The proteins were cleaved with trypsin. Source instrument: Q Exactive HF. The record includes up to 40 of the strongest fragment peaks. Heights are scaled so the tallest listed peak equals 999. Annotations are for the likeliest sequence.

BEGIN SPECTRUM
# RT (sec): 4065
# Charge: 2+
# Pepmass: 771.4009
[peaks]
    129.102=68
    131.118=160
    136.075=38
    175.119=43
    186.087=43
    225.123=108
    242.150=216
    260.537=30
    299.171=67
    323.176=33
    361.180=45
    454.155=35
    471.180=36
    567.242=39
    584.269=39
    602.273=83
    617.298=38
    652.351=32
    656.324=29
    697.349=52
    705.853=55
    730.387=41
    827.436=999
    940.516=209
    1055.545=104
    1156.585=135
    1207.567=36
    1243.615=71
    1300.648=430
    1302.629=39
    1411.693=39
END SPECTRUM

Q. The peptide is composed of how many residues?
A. Its length is 15 residues.

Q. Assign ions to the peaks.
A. 175.119: y1 +R; 361.180: y3 +GE; 617.298: y6 +NAA; 730.387: y7 +L; 827.436: y8 +P; 940.516: y9 +I; 1055.545: y10 +D; 1156.585: y11 +T; 1243.615: y12 +S; 1300.648: y13 +G; 242.150: b2 +LQ; 299.171: b3 +G; 602.273: b6 +STD; 1411.693: y14-NH3; 705.853: y14-H2O(2+); 225.123: b2-NH3; 584.269: b6-H2O; 697.349: b7-H2O; 186.087: int. QG

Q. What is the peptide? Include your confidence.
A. LQGSTDIPLNAAGER
Chance of being right: 99%

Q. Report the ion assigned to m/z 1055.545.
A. m/z 1055.545 represents y10, namely the last 10 residues (DIPLNAAGER), charge 1+.

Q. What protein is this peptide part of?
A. Phosphatase (BATR1942_02790, A0ABN3Z8K2), residues 20 to 34.